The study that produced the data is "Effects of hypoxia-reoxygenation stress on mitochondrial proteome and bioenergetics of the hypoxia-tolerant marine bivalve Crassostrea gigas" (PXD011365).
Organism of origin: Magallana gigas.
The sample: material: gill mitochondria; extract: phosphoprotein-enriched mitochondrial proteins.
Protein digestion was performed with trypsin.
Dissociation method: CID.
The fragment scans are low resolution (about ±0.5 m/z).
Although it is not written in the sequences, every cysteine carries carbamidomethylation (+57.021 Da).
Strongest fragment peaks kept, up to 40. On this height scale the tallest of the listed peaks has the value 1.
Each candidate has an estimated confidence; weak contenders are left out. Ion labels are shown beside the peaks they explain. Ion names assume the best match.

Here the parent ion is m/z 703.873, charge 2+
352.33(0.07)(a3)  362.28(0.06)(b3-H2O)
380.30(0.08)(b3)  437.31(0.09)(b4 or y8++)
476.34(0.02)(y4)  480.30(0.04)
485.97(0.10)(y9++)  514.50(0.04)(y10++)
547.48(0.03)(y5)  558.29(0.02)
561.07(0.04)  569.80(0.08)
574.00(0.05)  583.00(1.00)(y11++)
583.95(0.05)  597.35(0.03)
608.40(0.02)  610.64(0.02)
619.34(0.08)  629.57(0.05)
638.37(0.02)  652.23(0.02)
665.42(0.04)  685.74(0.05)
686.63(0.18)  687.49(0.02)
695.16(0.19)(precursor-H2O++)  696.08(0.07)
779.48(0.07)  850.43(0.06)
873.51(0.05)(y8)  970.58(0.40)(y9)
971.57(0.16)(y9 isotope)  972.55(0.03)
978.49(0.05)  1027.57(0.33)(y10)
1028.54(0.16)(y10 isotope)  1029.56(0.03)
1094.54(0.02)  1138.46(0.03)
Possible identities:
#1 LEHGPPTQATVTR | 99%
Mods: none | Formula: C60H99N19O20 | Calculated monoisotopic mass: 1405.7314 Da | Backbone bonds with an ion: 6 of 12